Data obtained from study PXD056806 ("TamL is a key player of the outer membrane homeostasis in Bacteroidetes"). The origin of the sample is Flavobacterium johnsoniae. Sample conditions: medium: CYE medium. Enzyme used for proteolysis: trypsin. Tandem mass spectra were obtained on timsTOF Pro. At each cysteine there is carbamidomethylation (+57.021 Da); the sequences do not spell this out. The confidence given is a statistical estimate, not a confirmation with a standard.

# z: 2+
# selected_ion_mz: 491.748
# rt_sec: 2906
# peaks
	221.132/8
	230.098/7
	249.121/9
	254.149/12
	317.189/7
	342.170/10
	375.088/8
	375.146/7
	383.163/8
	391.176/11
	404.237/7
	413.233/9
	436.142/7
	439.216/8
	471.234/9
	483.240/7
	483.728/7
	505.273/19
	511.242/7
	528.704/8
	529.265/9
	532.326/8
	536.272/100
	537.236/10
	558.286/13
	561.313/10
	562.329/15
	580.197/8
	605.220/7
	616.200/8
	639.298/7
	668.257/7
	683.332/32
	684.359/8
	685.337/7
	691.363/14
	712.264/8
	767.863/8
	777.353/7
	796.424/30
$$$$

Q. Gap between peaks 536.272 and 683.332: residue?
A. gap=147.060; residue=phenylalanine (F); residue mass=147.068

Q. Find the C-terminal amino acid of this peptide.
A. It is lysine (K).

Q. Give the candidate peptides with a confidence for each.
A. GELFPEYK
Probability: 98%

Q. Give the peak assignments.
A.
| m/z | ion |
|---|---|
| 342.17 | y5^2 |
| 439.22 | y3 |
| 483.24 | parent-NH3^2 |
| 536.27 | y4 |
| 683.33 | y5 |
| 796.42 | y6 |

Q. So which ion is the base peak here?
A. m/z 536.272: y4, the last 4 residues (PEYK), charge 1+.

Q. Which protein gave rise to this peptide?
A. Glycosyltransferase WbuB (BKM63_06195, A0A1J7C9V0), residues 48 to 55; the same sequence is also encoded elsewhere (other genes: 1).

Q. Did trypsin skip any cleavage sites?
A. Zero.

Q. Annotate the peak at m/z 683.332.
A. It is y5 at m/z 683.332: the last 5 residues (FPEYK), charge 1+.